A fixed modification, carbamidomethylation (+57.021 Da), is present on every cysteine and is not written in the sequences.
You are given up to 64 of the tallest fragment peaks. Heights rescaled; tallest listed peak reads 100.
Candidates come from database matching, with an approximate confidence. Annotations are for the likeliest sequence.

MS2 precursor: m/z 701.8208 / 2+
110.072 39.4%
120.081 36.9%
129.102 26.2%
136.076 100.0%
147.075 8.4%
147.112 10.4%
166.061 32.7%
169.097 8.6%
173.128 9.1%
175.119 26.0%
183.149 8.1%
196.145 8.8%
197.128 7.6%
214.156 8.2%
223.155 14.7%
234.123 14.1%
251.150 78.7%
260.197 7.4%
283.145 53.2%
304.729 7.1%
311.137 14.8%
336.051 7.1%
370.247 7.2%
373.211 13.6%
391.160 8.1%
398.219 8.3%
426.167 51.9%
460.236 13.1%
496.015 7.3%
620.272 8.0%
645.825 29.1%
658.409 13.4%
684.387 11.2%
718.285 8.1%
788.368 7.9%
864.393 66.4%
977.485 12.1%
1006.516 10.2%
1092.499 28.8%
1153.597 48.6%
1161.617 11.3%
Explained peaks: 147.112 is y1+; 373.211 is y3+; 460.236 is y4+; 620.272 is y5+; 864.393 is y7+; 977.485 is y8+; 1092.499 is y9+; 311.137 is b2+; 426.167 is b3+; 129.102 is y1-H2O+; 283.145 is a2+; 718.285 is internal PFCSPE; 120.081 is immonium F; 136.076 is immonium Y
Candidate: YFDLPFCSPEK, 99%
Elemental formula: C66H91N13O19S
Monoisotopic mass: 1401.6275 Da
Precursor mass error: -0.3 ppm
Matched intensity: 50%
Backbone bonds with an ion: 7 of 10
From protein: Transmembrane 9 superfamily member (A0A059PZ03)
Location: 57-67
Residues whose order the peaks leave open: Y1-F2, P5-F6, P9-E10

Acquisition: Protein cleavage by trypsin. Instrument for these spectra: Q Exactive.